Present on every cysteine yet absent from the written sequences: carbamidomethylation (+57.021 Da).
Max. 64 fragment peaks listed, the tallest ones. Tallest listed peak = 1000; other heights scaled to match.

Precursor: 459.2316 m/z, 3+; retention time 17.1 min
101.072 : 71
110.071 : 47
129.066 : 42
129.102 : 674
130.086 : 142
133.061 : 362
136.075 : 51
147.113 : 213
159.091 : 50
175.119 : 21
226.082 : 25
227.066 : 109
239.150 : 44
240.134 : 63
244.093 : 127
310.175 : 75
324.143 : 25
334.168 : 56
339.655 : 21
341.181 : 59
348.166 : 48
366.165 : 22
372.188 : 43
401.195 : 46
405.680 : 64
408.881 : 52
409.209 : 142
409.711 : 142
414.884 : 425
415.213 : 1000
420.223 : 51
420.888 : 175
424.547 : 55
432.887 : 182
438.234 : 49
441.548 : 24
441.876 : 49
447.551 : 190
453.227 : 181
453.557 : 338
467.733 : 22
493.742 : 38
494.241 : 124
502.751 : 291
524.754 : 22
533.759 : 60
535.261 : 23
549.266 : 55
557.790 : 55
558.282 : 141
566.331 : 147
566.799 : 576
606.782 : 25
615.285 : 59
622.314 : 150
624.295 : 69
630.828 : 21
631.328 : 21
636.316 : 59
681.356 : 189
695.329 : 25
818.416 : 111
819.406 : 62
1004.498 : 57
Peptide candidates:
* DQKWHDKQYK (prob. 99%)
Mods: none
Explained intensity: 62%
Backbone bonds with an ion: 9 of 9
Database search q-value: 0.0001
Protein match: Small ribosomal subunit protein uS12 (RPS23, P62266)
Location: 19-28
Species: Homo sapiens
Observed mass: 1374.673 Da
Order not fixed by the main ion series: none
Matched peaks:
ion	m/z
imm(Q)	101.072
imm(H)	110.071
y1-H2O	129.102
y1-NH3	130.086
imm(Y)	136.075
y1	147.113
imm(W)	159.091
b2-H2O	226.082
b2-NH3	227.066
b2	244.093
y2	310.175
internal WH	324.143
b5-NH3++	339.655
y5++	341.181
b5++	348.166
b3	372.188
y6-NH3++	401.195
b6++	405.680
y6++	409.711
y3-H2O	420.223
y9+++	420.888
y3	438.234
precursor-H2O+++	453.227
precursor-NH3+++	453.557
y7-H2O++	493.742
y7-NH3++	494.241
y7++	502.751
b8-H2O++	524.754
b8++	533.759
y8-H2O++	557.790
y8-NH3++	558.282
y4	566.331
y8++	566.799
b9++	615.285
y9-NH3++	622.314
y9++	630.828
y9++ 13C	631.328
y5	681.356
b5	695.329
y6	818.416
y7	1004.498

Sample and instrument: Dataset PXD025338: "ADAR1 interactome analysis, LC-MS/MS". Derived from Homo sapiens. The study examines how the E3 ubiquitin ligase SMURF2 regulates the RNA editing enzyme ADAR1p110 and its protein-protein interactions. Tagged ADAR1p110 or MYC-tagged proteins were immunoprecipitated from transduced HEK-293T cells and the co-purified proteins were identified by LC-MS/MS. Recorded for this sample: strain: HEK-293T; material: cells. Proteins were proteolysed with trypsin. Recorded with HCD fragmentation (instrument: Q Exactive).